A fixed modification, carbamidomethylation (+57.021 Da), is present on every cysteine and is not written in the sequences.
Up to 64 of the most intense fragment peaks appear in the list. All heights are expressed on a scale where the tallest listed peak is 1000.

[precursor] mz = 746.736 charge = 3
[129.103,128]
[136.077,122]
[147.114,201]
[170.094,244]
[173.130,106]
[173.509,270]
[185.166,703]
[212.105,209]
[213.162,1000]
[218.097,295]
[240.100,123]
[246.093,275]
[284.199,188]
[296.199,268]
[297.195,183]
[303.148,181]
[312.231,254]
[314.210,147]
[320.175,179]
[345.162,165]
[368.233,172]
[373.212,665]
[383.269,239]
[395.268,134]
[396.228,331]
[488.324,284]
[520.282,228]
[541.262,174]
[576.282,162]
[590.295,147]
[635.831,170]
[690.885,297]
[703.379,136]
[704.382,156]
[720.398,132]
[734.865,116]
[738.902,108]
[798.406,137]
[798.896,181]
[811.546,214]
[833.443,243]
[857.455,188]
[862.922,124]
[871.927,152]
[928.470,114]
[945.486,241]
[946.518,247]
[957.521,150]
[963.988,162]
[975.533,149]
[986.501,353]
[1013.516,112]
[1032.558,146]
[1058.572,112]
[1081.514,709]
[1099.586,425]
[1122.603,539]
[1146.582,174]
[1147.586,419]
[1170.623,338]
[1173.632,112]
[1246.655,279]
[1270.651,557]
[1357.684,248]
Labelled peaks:
- y1-H2O, 129.103
- Y immonium, 136.077
- y1, 147.114
- a2, 185.166
- b2, 213.162
- internal LVA, 284.199
- b3, 312.231
- b4, 383.269
- y4, 576.282
- y11(2+), 635.831
- y13-NH3(2+), 734.865
- y14-H2O(2+), 798.406
- y14-NH3(2+), 798.896
- y15-H2O(2+), 862.922
- y15(2+), 871.927
- y16(2+), 928.470
- y8, 945.486
- y17(2+), 963.988
- y18(2+), 1013.516
- y9, 1058.572
- y11, 1270.651
- y12, 1357.684
Possible sequences:
1) VLVAIEQQSPDIAQGLHYEK, 99%
Explained intensity: 35%
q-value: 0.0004
Protein's organism: Saccharomyces cerevisiae
Peptide ends: one end was not made by the enzyme
Stretches of unproven order: V1-L2, E6-Q8, P10-D11, A13-L16, H17-E19

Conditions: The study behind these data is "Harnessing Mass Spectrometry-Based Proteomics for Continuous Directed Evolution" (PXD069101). Sample from Saccharomyces cerevisiae. Sample details: method: nano C18 LC, Orbitrap Fusion DDA, label-free. Digestion protease: trypsin. How were the ions fragmented? By HCD.